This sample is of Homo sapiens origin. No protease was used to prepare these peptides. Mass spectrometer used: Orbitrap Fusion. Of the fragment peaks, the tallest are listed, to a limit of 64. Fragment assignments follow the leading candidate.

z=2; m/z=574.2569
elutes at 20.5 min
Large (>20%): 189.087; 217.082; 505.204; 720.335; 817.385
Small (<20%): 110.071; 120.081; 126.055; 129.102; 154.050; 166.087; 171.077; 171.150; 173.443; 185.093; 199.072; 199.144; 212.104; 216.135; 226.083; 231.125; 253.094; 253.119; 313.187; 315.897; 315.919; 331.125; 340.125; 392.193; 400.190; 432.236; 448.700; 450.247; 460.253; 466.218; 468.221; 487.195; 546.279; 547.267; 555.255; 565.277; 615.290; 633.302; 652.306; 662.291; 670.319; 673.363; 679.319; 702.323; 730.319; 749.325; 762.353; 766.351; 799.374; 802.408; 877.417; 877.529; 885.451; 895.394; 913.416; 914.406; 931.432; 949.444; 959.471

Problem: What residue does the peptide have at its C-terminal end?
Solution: Phenylalanine, symbol F.

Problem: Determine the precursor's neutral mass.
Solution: Take the m/z, subtract 1.00728, multiply what remains by 2, and you get 1146.499 Da.

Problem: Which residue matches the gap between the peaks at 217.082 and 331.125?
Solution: Taking the difference yields 114.043, in agreement with asparagine (N), residue mass 114.043.

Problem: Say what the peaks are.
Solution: 817.385 [y7] | 189.087 [a2] | 217.082 [b2] | 505.204 [y4] | 720.335 [y6] | 565.277 [internal PSKHD] | 931.432 [y8] | 633.302 [y5] | 895.394 [b8] | 652.306 [internal PSKHDS] | 253.094 [internal HD] | 799.374 [y7-H2O] | 166.087 [y1] | 914.406 [y8-NH3] | 313.187 [internal PSK] | 110.071 [Imm-H] | 253.119 [y2] | 120.081 [Imm-F] | 466.218 [y8++] | 331.125 [b3] | 913.416 [y8-H2O] | 487.195 [y4-H2O] | 762.353 [b7-H2O] | 468.221 [internal SKHD] | 702.323 [y6-H2O] | 340.125 [internal HDS] | 450.247 [internal PSKH] | 216.135 [internal SK] | 212.104 [internal NP] | 185.093 [internal PS] | 199.072 [b2-H2O] | 400.190 [y7-H2O++] | 615.290 [y5-H2O]

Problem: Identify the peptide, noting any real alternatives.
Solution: SENPSKHDSF
Probability: 99%
Probably mixed in: VVM[Oxidation]ENVGQQK (2+, m/z 574.29): 199.144 [b2] | 460.253 [y4] | 673.363 [y6] | 802.408 [y7] | 949.444 [y8]